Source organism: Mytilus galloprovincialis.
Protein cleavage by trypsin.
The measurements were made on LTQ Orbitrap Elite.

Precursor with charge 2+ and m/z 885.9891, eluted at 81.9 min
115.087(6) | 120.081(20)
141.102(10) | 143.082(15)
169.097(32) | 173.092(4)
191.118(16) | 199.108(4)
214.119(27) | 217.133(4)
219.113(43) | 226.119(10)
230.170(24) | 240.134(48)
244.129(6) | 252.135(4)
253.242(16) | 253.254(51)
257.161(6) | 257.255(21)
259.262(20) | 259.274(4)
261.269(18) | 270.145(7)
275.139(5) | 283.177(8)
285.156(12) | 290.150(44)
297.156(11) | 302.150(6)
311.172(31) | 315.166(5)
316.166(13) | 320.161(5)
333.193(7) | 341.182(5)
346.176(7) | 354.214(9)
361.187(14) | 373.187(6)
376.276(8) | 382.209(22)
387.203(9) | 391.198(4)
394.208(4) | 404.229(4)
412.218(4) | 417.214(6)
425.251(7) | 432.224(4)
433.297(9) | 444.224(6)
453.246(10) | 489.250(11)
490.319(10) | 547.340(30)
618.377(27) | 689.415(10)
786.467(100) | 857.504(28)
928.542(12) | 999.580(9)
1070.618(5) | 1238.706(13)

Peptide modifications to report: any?
Yes, namely a TMT 6/10/11-plex tag on K19.

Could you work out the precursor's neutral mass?
1769.964 Da, i.e. (m/z − 1.00728) × 2.

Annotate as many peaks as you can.
internal AA-CO 115.087
Imm-F 120.081
internal PA-CO 141.102
internal AA 143.082
internal PA 169.097
internal AT 173.092
a2+ 191.118
internal TP 199.108
internal AAA 214.119
b2+ 219.113
internal AAT-H2O 226.119
intact tag 230.170
internal PAA 240.134
internal AAT 244.129
internal ATP-H2O 252.135
internal ATP 270.145
internal AAAA 285.156
b3+ 290.150
internal PAAG 297.156
internal PAAA 311.172
internal AAAT 315.166
a4+ 333.193
internal AATP 341.182
b4+ 361.187
y1+ 376.276
internal PAAAA 382.209
a5+ 404.229
b5+ 432.224
y2+ 433.297
internal PAAAAA 453.246
y3+ 490.319
y4+ 547.340
y5+ 618.377
y6+ 689.415
y7+ 786.467
y8+ 857.504
y9+ 928.542
y10+ 999.580
y11+ 1070.618
y13+ 1238.706

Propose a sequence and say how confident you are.
FAAAATPAAAAAPAAGGGK(tmt)
ID confidence: confident, 99%

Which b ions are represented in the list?
b2, b3, b4 and b5.